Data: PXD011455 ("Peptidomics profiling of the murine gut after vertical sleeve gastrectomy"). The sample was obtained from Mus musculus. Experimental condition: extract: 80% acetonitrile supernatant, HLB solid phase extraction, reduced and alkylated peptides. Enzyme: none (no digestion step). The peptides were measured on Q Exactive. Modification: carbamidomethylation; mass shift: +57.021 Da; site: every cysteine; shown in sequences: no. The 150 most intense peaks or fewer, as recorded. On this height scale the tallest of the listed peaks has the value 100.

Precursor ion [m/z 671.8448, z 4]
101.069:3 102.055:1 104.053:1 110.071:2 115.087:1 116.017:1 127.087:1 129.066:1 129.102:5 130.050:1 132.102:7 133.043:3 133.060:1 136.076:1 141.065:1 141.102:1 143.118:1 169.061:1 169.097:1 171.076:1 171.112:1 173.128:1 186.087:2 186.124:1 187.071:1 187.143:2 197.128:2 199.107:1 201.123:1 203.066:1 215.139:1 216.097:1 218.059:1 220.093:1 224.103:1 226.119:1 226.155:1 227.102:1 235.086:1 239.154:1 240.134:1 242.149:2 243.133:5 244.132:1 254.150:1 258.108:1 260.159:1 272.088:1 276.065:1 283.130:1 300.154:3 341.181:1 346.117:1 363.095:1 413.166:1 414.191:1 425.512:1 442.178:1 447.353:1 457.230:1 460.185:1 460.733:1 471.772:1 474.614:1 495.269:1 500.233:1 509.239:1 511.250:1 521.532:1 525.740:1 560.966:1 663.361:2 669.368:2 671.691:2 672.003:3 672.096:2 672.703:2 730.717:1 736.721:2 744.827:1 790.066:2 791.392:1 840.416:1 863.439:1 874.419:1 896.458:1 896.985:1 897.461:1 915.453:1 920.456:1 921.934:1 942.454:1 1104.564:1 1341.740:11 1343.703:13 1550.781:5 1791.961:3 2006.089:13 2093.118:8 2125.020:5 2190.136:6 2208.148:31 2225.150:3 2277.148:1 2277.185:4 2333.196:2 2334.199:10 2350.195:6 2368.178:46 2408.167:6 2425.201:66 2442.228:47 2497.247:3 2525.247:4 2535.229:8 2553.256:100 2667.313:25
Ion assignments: 101.069: Q immonium, 102.055: E immonium, 104.053: M immonium, 132.102: y1, 133.043: C(cam) immonium, 173.128: int(IS-CO), 186.087: int(GQ), 186.124: int(GK), 187.143: int(IT-CO), 197.128: int(IT-H2O), 201.123: int(IS), 203.066: int(SD), 215.139: int(IT), 218.059: int(CG), 242.149: y2-H2O, 243.133: y2-NH3, 260.159: y2, 276.065: int(DC), 300.154: y3-NH3, 346.117: int(CGQ), 363.095: int(SDC), 460.185: y4-NH3, 669.368: b18+++, 736.721: b20+++, 790.066: b21+++, 1550.781: b14, 1791.961: b16, 2006.089: b18, 2093.118: b19, 2190.136: b20-H2O, 2208.148: b20, 2368.178: b21, 2408.167: b22-NH3, 2425.201: b22, 2525.247: a23, 2535.229: b23-H2O, 2553.256: b23
Call: AMERFGSRNGKTSKKITISDCGQL
Estimated confidence: 0.90
Formula: C111H190N36O37S2
Calculated mass: 2683.3534 Da
Mass error: -1.2 ppm
Intensity explained: 66%
Bonds covered: 8 of 23
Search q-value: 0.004
Neutral mass: 2683.350 Da